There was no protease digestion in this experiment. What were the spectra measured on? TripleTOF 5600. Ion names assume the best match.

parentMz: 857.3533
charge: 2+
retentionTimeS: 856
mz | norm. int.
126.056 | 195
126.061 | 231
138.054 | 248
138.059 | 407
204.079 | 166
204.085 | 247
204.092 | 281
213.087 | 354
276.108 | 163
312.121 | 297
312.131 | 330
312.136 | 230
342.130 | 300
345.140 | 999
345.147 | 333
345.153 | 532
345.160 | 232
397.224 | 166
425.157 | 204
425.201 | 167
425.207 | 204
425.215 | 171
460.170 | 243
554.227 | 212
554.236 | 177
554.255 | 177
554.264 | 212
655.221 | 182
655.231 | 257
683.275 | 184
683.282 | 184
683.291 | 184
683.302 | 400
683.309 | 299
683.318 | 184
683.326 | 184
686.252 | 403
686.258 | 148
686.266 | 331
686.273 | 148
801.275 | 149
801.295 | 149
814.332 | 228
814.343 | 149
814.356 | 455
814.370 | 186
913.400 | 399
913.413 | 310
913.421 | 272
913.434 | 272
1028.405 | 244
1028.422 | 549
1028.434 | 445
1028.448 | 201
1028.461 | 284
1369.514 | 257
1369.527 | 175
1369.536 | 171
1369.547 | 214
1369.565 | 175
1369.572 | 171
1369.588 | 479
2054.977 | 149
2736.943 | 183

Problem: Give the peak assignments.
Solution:
ion	m/z
y3	345.14
y4	460.17
y6	686.27
y7	801.30
b3	312.13
b4	425.22
b5	554.26
b6	683.30
b7	814.34
b8	913.41
b9	1028.43
b12	1369.57
a4	397.22
int DPE	342.13

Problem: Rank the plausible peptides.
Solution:
* SSHLEEMVDPEDPDN (99%)

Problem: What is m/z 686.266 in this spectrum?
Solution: The identity of the m/z 686.266 peak is y6: the last 6 residues (PEDPDN), charge 1+.

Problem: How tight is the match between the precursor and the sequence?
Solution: By calculation the m/z is 857.3491, which means an error of +4.9 ppm.

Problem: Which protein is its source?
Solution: Interferon alpha/beta receptor 2 (IFNAR2, P48551), residues 450 to 464.

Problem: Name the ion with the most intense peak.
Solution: Ion: y3. m/z: 345.140. Corresponds to the last 3 residues (PDN), charge 1+.